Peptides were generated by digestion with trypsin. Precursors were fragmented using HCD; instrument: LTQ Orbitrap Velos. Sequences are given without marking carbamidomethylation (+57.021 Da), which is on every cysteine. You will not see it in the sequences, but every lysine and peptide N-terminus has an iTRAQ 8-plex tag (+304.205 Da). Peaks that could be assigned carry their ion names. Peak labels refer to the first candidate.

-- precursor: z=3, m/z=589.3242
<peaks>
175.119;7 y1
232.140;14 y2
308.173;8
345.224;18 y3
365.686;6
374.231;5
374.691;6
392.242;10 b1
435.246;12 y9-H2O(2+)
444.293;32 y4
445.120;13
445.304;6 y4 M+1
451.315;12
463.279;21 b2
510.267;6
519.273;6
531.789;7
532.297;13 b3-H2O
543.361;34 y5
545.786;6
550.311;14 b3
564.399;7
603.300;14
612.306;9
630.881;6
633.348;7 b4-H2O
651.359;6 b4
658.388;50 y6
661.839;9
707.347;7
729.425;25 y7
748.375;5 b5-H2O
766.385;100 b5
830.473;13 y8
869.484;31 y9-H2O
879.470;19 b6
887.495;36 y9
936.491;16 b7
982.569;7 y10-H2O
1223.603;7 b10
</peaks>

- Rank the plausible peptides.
  * SASTDLGTADVVLGR (0.99)

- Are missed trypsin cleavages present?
  There are none.

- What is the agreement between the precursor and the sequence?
  The expected m/z is 589.3248, making the error -0.9 ppm.